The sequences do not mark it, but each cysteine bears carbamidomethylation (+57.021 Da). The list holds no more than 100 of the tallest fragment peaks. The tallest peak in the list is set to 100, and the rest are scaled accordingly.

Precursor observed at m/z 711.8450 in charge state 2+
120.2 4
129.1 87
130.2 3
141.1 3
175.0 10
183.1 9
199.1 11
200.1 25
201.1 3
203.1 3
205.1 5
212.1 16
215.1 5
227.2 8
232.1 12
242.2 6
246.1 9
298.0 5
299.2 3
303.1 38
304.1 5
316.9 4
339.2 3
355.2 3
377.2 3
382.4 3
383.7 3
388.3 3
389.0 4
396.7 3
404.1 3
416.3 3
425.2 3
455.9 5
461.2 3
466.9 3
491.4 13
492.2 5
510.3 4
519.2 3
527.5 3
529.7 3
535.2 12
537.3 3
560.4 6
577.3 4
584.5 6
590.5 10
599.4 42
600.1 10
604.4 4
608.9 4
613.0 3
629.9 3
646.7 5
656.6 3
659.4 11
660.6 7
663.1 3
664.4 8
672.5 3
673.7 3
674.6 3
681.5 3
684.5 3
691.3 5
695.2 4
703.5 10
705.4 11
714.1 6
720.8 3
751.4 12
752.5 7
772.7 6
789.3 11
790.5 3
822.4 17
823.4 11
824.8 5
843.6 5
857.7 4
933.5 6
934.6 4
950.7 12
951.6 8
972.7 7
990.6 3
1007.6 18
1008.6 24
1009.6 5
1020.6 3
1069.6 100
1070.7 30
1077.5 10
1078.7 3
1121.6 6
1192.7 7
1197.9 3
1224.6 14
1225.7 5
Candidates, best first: {"ACALGQASSSLMAR": "firm"}
Modifications: only the fixed ones | Mass error: -0.1 ppm | Backbone bonds with an ion: 11 of 13 | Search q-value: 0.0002
Ions assigned: 175.0 (y1), 246.1 (y2), 377.2 (y3), 577.3 (y5), 664.4 (y6), 751.4 (y7), 822.4 (y8), 950.7 (y9), 1007.6 (y10), 232.1 (b2), 303.1 (b3), 416.3 (b4), 560.4 (y5-17), 990.6 (y10-17), 388.3 (a4), 823.4 (y8 isotope), 951.6 (y9 isotope)

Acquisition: Species sampled: Methylorubrum extorquens PA1. Cells lysed in 8 M urea by sonication, reduced with TCEP, alkylated with iodoacetamide, trypsin-digested, C18-desalted; nanoLC on a 50 cm EASY-Spray C18 column, Orbitrap Fusion DDA top-speed with HCD and ion-trap MS2. Digest: trypsin. Setup: Orbitrap Fusion, HCD. Fragment tolerance: 0.5 m/z.